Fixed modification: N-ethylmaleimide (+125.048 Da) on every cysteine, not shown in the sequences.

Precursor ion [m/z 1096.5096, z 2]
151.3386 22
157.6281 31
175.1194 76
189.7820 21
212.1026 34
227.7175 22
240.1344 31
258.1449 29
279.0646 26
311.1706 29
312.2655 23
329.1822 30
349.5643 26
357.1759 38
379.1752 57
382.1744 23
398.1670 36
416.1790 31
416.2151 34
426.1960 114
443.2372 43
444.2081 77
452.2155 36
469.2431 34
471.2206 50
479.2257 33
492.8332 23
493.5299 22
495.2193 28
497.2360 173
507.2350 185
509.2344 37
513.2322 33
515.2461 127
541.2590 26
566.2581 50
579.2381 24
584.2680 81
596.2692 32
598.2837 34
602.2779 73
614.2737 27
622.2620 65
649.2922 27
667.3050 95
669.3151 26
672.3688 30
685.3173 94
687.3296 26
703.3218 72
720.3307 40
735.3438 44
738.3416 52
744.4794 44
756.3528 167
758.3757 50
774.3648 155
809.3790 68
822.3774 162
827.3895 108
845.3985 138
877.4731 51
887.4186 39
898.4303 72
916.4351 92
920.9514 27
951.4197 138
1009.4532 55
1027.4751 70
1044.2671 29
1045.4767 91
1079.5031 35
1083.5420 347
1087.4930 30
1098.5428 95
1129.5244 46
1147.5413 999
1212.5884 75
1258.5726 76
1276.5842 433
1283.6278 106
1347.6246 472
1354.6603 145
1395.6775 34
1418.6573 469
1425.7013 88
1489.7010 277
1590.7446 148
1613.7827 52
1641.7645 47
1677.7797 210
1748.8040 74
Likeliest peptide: ADVGTASTAAAEPVESLDQGM(+15.99)R (99%)
Modifications: oxidation on M21; Elemental formula: C88H146N26O37S; Monoisotopic mass: 2191.0063 Da; Error: -0.7 ppm; Explained intensity: 81%; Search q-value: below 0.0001; Protein's organism: Drosophila melanogaster; Order taken from the database: A1-T5, P13-V14, G20-M21
Labelled peaks: 175.1194 is y1 | 258.1449 is a3 | 329.1822 is int. VGTA | 357.1759 is int. LDQ | 379.1752 is y3 | 416.2151 is a5 | 426.1960 is b5-H2O | 443.2372 is y4-CH4SO | 444.2081 is b5 | 497.2360 is b6-H2O | 507.2350 is y4 | 515.2461 is b6 | 584.2680 is b7-H2O | 602.2779 is b7 | 622.2620 is y5 | 685.3173 is b8-H2O | 703.3218 is b8 | 735.3438 is y6 | 756.3528 is b9-H2O | 758.3757 is y7-CH4SO | 774.3648 is b9 | 822.3774 is y7 | 827.3895 is b10-H2O | 845.3985 is b10 | 887.4186 is y8-CH4SO | 898.4303 is b11-H2O | 916.4351 is b11 | 951.4197 is y8 | 1027.4751 is b12-H2O | 1045.4767 is b12 | 1083.5420 is y10-CH4SO | 1087.4930 is precursor-H2O++ | 1129.5244 is y10-H2O | 1147.5413 is y10 | 1212.5884 is y11-CH4SO | 1258.5726 is y11-H2O | 1276.5842 is y11 | 1283.6278 is y12-CH4SO | 1347.6246 is y12 | 1354.6603 is y13-CH4SO | 1418.6573 is y13 | 1425.7013 is y14-CH4SO | 1489.7010 is y14 | 1590.7446 is y15 | 1613.7827 is y16-CH4SO | 1677.7797 is y16 | 1748.8040 is y17

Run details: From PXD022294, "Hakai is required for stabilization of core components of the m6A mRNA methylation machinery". The sample is from Drosophila melanogaster. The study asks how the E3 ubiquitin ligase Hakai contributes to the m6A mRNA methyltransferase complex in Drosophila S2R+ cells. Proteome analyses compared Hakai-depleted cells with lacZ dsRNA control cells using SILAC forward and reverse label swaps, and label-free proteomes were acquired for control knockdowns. Recorded for this sample: strain: S2R+; material: cells; genotype: control knockdown (lacZ dsRNA). Proteolysis was carried out with trypsin. Fragmentation was carried out by HCD, with Q Exactive Plus as the instrument.